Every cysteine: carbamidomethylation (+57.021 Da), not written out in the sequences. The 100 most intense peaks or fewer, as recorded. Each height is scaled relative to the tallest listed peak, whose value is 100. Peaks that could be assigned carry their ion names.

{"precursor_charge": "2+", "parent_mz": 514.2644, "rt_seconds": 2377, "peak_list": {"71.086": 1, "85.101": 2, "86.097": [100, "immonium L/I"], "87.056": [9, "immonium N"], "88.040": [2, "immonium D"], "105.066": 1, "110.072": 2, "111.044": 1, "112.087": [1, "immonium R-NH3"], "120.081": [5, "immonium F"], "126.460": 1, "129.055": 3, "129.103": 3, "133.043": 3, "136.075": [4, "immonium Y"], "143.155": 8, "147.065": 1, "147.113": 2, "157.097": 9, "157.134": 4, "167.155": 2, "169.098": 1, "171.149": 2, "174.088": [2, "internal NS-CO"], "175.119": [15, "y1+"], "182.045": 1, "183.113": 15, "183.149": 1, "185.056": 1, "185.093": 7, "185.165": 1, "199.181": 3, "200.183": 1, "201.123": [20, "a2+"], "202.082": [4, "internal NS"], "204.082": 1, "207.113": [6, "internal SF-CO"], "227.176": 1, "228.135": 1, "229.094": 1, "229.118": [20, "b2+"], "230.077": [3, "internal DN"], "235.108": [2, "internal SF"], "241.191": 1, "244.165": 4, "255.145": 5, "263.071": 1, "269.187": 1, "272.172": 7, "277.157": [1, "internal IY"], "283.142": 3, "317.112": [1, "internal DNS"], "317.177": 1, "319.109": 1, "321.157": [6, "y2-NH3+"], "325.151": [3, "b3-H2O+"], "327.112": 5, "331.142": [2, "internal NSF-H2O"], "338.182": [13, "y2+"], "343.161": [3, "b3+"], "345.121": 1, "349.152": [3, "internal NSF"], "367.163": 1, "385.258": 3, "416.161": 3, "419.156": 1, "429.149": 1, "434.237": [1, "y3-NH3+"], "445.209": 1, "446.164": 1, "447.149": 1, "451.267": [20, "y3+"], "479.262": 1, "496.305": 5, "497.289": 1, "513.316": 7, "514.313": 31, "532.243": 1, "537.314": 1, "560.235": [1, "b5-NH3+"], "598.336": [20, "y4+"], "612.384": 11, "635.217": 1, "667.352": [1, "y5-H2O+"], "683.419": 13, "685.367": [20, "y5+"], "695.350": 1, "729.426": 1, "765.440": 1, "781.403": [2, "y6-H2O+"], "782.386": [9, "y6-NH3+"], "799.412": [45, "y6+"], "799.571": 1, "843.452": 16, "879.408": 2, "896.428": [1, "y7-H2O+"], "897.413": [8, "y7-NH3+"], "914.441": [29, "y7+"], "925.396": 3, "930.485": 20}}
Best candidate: LDNSFIYR - 0.99
Mods: none
Cleavages seen: 7 of 7
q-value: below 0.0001
Stretches of unproven order: none

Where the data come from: The sample comes from Sordaria macrospora. Recorded for this sample: strain: R19027 (wild type); genotype: wild type; genome: PRJNA391581; material: mycelium; time: 7 days; medium: BMM liquid medium; method: trypsin digestion, pH 8. Enzyme: trypsin.